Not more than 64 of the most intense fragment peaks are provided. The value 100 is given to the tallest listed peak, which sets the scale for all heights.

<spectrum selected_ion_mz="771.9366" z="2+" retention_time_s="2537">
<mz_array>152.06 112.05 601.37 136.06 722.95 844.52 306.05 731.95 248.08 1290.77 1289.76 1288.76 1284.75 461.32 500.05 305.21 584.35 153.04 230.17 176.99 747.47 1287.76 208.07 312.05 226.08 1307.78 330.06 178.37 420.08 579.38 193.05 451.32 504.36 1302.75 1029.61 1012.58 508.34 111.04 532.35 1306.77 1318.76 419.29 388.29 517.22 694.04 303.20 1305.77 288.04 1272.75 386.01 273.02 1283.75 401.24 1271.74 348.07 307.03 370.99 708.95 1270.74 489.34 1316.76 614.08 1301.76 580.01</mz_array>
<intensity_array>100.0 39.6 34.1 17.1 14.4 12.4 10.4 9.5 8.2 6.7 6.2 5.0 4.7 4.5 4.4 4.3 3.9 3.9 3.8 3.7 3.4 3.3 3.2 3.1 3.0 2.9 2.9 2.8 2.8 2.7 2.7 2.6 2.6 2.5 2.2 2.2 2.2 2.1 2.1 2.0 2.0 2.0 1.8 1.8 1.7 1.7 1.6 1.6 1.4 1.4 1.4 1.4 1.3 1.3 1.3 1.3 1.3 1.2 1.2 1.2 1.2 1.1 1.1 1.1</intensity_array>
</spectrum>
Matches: {"(tmtpro)-RAS(ph)PPAAGK(tmtpro)": "99%"}
Mods: a TMTpro tag on the N-terminus, phosphorylation on S3 and a TMTpro tag on K9; Elemental formula: C52[13C]14H114N15[15N]4O20P; Theoretical neutral mass: 1541.8576 Da; Backbone bonds with an ion: 7 of 8; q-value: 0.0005; Protein match: La-related protein 4B (Larp4b, Q6A0A2); Residues the ladder does not order: P5-A6
Peak assignments:
y1	451.32
y2	508.34
y3	579.38
y5	747.47
y6	844.52
b1	461.32
b2	532.35
b3-98	601.37
a2	504.36
prec-98^2	722.95
cleaved tag	305.21

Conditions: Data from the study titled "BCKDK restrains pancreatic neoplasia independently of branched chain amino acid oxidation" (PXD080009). The biological material was derived from Mus musculus. Sample conditions: material: pancreas tissue; extract: phosphopeptide enrichment (Fe-NTA). Proteolytic enzyme: trypsin. Spectra from Orbitrap Fusion Lumos, fragmentation method HCD.